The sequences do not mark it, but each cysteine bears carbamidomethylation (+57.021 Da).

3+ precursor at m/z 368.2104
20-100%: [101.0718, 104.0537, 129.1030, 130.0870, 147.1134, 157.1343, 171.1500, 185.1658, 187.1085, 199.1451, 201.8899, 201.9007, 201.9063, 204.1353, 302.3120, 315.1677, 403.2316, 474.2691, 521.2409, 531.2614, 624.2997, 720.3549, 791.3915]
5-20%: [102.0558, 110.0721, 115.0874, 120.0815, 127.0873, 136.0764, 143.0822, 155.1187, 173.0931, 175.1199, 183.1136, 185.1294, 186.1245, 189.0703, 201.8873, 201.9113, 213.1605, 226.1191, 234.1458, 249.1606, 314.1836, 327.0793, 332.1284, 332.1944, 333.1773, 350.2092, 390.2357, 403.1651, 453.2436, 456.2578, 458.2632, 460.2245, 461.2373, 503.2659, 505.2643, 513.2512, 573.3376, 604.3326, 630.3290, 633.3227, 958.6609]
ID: VVLASQDKDK (99%)
Elemental formula: C47H83N13O17; Calculated monoisotopic mass: 1101.6030 Da; Bond coverage: 7 of 9; Measured neutral mass: 1101.609 Da; Stretches of unproven order: K8-D9
What each peak is: immonium Q at 101.0718, y1-18 at 129.1030, y1-17 at 130.0870, y1 at 147.1134, a2 at 171.1500, y3-17^2+ at 187.1085, b2 at 199.1451, y3 at 390.2357, y4 at 505.2643, y5 at 633.3227, y6 at 720.3549, y7 at 791.3915

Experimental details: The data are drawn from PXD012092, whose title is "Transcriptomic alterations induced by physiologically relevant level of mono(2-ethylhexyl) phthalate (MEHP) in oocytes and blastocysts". The sample originates from Bos taurus. The proteins underwent trypsin digestion. Mass spectrometer: Q Exactive.